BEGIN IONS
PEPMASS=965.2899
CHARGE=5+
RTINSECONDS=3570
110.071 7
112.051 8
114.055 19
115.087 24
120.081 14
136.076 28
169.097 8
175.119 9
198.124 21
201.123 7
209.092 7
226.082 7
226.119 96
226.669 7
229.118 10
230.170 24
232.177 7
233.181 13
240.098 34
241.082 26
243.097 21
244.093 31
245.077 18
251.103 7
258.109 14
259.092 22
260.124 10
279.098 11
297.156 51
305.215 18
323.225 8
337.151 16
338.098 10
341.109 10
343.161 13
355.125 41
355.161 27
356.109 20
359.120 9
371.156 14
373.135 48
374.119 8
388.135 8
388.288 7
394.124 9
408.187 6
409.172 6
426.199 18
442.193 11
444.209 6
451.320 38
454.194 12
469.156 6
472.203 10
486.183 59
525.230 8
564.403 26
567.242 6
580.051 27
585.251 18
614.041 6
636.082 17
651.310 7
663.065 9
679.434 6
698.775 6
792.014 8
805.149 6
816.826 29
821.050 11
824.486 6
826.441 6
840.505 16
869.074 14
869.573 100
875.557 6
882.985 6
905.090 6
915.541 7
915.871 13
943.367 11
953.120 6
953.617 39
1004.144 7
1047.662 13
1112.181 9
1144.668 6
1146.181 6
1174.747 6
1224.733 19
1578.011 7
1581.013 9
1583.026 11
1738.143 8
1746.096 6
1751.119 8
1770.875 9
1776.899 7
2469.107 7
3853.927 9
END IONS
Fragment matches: 451.32 y1+ +K[TMTpro], 564.40 y2+ +I, 679.43 y3+ +D, 821.05 y6++ +PK[TMTpro]K[TMTpro], 1738.14 y7+ +P, 869.57 y7++, 580.05 y7+++, 905.09 y8++ +A, 953.62 y9++ +P, 636.08 y9+++, 1004.14 y10++ +T, 1047.66 y11++ +S, 698.78 y11+++, 1112.18 y12++ +E, 1224.73 y14++ +PQ, 816.83 y14+++, 840.51 y15+++ +A, 915.54 y17+++ +PQ, 114.06 b1+ +[Acetyl]-A, 243.10 b2+ +E, 371.16 b3+ +Q, 486.18 b4+ +D, 585.25 b5+ +V, 943.37 b8+ +END, 469.16 b4-NH3+, 567.24 b5-H2O+, 343.16 a3+, 297.16 int PQA, 337.15 int EPQ-H2O, 341.11 int END-H2O, 355.13 int EQD-H2O, 355.16 int EPQ, 356.11 int DEE-H2O, 359.12 int END, 373.14 int EQD, 374.12 int DEE, 388.14 int EEE, 394.12 int DYD, 426.20 int EPQA, 442.19 int PQES, 472.20 int EQDV, 651.31 int PQAPQE, 1174.75 int PPK[TMTpro]K[TMTpro]D, 136.08 immonium Y, 305.22 cleaved tag, 915.87 y17+++ 13C
Match: [Acetyl]-AEQDVENDLLDYDEEEEPQAPQESTPAPPK[TMTpro]K[TMTpro]DIK[TMTpro] (0.99)
Modifications: acetylation on the N-terminus, a TMTpro tag on K30, a TMTpro tag on K31 and a TMTpro tag on K34
Molecular formula: C191[13C]21H332N44[15N]6O76
Intensity explained: 58%
Bonds covered: 19 of 33
Protein match: ATP-dependent RNA helicase DDX39A (DDX39A, O00148)
Protein's organism: Homo sapiens
Measured neutral mass: 4821.413 Da
Residues the ladder does not order: E6-D8, L9-E17, P18-Q19, P21-Q22, P29-K31

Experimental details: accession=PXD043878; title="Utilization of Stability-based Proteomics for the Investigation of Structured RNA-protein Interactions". Organism: Homo sapiens. Experimental condition: strain: LNCaP; material: nuclear lysate. Peptides were generated by digestion with trypsin. The measurements used Orbitrap Exploris 480 as the mass spectrometer and HCD for fragmentation.